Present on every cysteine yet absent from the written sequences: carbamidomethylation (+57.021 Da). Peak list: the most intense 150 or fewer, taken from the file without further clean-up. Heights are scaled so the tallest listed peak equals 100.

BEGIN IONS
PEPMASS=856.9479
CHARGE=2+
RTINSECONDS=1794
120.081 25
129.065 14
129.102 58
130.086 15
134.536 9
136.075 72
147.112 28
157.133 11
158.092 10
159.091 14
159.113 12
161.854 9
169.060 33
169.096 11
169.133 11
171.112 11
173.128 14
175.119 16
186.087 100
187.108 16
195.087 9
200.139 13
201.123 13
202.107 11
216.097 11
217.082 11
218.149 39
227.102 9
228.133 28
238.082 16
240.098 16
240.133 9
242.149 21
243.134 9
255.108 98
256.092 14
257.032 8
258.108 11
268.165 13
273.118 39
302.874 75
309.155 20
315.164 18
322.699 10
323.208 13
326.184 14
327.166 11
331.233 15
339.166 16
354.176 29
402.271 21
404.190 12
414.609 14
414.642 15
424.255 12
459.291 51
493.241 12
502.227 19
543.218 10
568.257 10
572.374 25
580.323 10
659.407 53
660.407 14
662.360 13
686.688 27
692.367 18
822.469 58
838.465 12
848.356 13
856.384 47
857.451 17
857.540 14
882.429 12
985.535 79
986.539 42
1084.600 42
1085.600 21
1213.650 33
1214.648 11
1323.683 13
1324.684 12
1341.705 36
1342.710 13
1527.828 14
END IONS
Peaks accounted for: 147.112 = y1 +K, 218.149 = y2 +A, 331.233 = y3 +L, 402.271 = y4 +A, 459.291 = y5 +G, 572.374 = y6 +I, 659.407 = y7 +S, 822.469 = y8 +Y, 985.535 = y9 +Y, 1084.600 = y10 +V, 1213.650 = y11 +Q[+0.9840], 1341.705 = y12 +Q, 186.087 = b2 +GQ, 273.118 = b3 +S, 129.102 = y1-H2O, 130.086 = y1-NH3, 200.139 = y2-H2O, 201.123 = y2-NH3, 1323.683 = y12-H2O, 169.060 = b2-NH3, 255.108 = b3-H2O, 256.092 = b3-NH3, 354.176 = b4-H2O, 158.092 = a2, 129.065 = int. GA, 159.113 = int. SV-CO, 169.096 = int. SV-H2O, 171.112 = int. IG, 187.108 = int. SV, 216.097 = int. QS, 228.133 = int. VQ, 242.149 = int. IGA, 258.108 = int. QQ[+0.9840], 315.164 = int. QSV, 136.075 = imm Y, 660.407 = y7 13C, 986.539 = y9 13C, 1085.600 = y10 13C, 1214.648 = y11 13C, 1324.684 = y12-H2O 13C, 1342.710 = y12 13C
Possible identities:
#1 GQSVQQ[+0.9840]VYYSIGALAK 0.85
#2 GQSVQ[+0.9840]QVYYSIGALAK 0.15
Modifications: deamidation on Q6 | Molecular formula: C77H121N19O25 | Share of listed intensity explained: 65% | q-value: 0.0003 | Source protein: Myosin-6 (Myh6, Q02566) | Measured neutral mass: 1711.881 Da

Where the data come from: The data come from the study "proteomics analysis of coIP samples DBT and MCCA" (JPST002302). Biological source: Mus musculus. The sample: treatment: anti-MCCA antibody pull-down. Peptides were generated by digestion with trypsin. Data were collected with HCD fragmentation on Q Exactive.